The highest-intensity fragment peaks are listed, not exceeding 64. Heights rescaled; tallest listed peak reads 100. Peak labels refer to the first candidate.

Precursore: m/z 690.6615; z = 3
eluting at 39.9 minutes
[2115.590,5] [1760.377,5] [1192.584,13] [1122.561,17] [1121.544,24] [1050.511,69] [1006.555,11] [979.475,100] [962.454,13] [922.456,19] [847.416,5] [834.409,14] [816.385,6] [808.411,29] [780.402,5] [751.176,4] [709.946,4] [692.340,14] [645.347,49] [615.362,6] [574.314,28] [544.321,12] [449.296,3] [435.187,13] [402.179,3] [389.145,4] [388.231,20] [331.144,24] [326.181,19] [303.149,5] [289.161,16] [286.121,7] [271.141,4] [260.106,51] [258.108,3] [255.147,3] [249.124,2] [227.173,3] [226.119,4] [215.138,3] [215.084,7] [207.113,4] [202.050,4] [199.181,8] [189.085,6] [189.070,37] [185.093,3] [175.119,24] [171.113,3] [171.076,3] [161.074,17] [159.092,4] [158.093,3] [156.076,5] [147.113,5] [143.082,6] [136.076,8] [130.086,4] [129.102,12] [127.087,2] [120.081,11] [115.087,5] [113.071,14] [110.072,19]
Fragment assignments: Y immonium at 136.076, a1 at 143.082, y1-NH3 at 158.093, W immonium at 159.092, int. GM-CO at 161.074, b1 at 171.076, y1 at 175.119, int. GM at 189.070, a2 at 258.108, int. GMA at 260.106, int. AAAG at 271.141, y2 at 289.161, int. GMAA at 331.144, y3 at 388.231, y4 at 574.314, y5 at 645.347, y6 at 808.411, y7 at 922.456, y8-NH3 at 962.454, y8 at 979.475, y9 at 1050.511, y10 at 1121.544, y11 at 1192.584
Putative IDs:
#1 [Acetyl]-QDYLKGMAAAGNYAWVNR - 0.90
PTMs: acetylation on the N-terminus | Elemental formula: C92H136N26O27S | Calculated monoisotopic mass: 2068.9789 Da | Error: -7.8 ppm | Bonds covered: 12 of 17 | Precursor neutral mass: 2068.963 Da

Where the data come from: The sample was sourced from Homo sapiens. Fragment ions were generated by HCD.